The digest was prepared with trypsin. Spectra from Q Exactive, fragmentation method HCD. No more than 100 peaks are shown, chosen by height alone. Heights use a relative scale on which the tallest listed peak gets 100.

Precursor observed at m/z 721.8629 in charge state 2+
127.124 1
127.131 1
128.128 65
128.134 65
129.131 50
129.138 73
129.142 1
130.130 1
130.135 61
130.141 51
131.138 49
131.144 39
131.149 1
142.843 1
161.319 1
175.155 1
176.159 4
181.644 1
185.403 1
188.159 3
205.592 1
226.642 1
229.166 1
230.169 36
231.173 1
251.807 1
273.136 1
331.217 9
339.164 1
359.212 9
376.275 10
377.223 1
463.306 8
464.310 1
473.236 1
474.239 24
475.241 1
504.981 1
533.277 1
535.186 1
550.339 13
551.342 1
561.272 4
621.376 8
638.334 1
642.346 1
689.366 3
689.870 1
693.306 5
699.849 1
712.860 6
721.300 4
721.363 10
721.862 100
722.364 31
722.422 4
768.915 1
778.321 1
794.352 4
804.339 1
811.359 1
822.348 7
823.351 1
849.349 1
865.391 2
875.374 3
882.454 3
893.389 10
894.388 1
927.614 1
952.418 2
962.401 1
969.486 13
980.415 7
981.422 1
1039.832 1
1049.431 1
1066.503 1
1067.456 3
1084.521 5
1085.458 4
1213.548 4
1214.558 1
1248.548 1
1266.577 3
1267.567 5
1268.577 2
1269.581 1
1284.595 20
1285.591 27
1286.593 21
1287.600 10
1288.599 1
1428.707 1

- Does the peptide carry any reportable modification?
  Yes, report a TMT 6/10/11-plex tag on the N-terminus, carbamidomethylation on C4 and a TMT 6/10/11-plex tag on K9.

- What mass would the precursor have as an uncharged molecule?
  1441.711 Da, where the mass equals 2 times (m/z − 1.00728).

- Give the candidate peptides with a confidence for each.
    (tmt)-EDSC(cam)TASSK(tmt) [confident, 99%]

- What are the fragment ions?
  721.862: precursor++
129.138: reporter ion
128.128: reporter ion
128.134: reporter ion
130.135: reporter ion
130.141: reporter ion
129.131: reporter ion
131.138: reporter ion
131.144: reporter ion
230.169: cleaved tag
722.364: precursor++ isotope
474.239: b2
969.486: y7
550.339: y3
376.275: y1
893.389: b6
359.212: b1
331.217: a1
463.306: y2
621.376: y4
980.415: b7
822.348: b5
712.860: precursor-H2O++
1084.521: y8
561.272: b3
794.352: a5
882.454: y6
875.374: b6-H2O
1067.456: b8
865.391: a6
952.418: a7
130.130: reporter ion
129.142: reporter ion
804.339: b5-H2O
131.149: reporter ion
1049.431: b8-H2O
475.241: b2 isotope
551.342: y3 isotope
127.124: reporter ion
823.351: b5 isotope
127.131: reporter ion
962.401: b7-H2O
533.277: a3
464.310: y2 isotope
1066.503: y8-H2O
231.173: cleaved tag isotope
981.422: b7 isotope
894.388: b6 isotope

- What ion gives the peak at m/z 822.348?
  m/z 822.348 is labelled b5, which refers to the first 5 residues (EDSCT), charge 1+.